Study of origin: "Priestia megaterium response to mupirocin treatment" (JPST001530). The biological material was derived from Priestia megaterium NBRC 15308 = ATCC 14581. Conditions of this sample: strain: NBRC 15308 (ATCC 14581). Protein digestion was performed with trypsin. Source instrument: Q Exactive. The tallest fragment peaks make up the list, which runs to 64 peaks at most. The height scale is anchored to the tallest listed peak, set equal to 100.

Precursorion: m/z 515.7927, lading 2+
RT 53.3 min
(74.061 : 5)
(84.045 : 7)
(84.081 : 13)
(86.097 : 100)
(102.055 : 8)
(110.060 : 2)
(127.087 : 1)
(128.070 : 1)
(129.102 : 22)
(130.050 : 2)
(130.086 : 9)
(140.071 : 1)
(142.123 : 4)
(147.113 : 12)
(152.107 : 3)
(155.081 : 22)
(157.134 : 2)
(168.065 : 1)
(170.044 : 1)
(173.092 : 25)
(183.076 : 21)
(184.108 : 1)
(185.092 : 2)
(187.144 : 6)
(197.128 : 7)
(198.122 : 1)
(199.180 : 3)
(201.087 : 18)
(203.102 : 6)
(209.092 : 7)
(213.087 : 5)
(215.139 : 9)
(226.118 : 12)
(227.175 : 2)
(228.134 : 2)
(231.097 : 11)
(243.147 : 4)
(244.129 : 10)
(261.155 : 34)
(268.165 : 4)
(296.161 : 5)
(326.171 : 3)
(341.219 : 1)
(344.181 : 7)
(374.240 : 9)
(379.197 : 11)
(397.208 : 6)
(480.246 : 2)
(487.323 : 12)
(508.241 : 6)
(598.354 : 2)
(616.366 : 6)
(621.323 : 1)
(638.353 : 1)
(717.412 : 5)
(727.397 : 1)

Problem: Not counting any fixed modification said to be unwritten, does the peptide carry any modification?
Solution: No, there is none to report.

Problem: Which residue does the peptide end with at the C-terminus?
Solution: Residue: lysine (K).

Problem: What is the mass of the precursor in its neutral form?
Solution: 1029.571 Da, obtained as 2 × (m/z − 1.00728).

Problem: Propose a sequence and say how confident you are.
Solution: EALTELINK (very strong)

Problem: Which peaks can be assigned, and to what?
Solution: {"immonium L/I": 86.10, "y2": 261.16, "a2": 173.09, "y1-H2O": 129.10, "b2-H2O": 183.08, "b2": 201.09, "immonium K-NH3": 84.08, "y4": 487.32, "y1": 147.11, "internal TE": 231.10, "y2-NH3": 244.13, "y3": 374.24, "y1-NH3": 130.09, "internal LT": 215.14, "a1": 102.06, "internal LTE": 344.18, "immonium E-H2O": 84.05, "internal LT-H2O": 197.13, "internal LT-CO": 187.14, "y5": 616.37, "internal TE-CO": 203.10, "b4-H2O": 397.21, "internal TE-H2O": 213.09, "y6": 717.41, "b3-H2O": 296.16, "immonium T": 74.06, "y2-H2O": 243.15, "internal LTE-H2O": 326.17, "internal LI-CO": 199.18, "y5-H2O": 598.35, "internal IN": 228.13, "internal LI": 227.18, "internal LIN": 341.22}

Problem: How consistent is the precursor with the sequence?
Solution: Error +0.2 ppm vs. calculated m/z 515.7926.

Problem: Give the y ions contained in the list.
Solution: y1, y2, y3, y4, y5 and y6.

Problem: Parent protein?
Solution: Thioredoxin (trxA, A0A0B6AGM2), residues 94 to 102.